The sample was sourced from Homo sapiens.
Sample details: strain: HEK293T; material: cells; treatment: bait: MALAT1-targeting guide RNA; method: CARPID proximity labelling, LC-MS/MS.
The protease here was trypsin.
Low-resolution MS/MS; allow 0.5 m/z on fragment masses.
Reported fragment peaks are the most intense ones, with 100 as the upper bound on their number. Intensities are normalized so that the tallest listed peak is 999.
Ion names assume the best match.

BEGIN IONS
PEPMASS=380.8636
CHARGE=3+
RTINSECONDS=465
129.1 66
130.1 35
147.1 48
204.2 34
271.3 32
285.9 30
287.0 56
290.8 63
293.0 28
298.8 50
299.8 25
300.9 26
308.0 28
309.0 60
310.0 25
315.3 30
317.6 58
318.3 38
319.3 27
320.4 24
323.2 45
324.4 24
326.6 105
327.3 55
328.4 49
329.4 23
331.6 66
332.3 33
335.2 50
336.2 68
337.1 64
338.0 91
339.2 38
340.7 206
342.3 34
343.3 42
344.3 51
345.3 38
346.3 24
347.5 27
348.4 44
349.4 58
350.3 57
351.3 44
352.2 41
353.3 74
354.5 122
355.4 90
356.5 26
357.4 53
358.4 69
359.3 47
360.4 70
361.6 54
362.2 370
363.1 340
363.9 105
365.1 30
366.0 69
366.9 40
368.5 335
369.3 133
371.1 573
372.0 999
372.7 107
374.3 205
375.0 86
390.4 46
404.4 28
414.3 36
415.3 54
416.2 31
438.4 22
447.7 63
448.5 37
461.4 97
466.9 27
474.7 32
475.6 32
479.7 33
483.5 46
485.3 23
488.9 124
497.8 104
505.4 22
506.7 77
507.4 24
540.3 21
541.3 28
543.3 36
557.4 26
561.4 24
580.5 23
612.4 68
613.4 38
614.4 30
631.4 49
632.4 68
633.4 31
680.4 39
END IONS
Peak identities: y1 (147.1); y9³⁺ (338.0); b5²⁺ (340.7); y4 (362.2); precursor-H2O³⁺ (375.0); b3 (415.3); y5 (461.4); b9-H2O²⁺ (488.9); b4 (543.3); b5 (680.4)
Peptide: EREQHVGGTK (confident, 99%)
Modified residues: none
Theoretical neutral mass: 1139.5683 Da
Share of listed intensity explained: 15%
Bonds covered: 6 of 9
Species: Homo sapiens
Observed mass: 1139.569 Da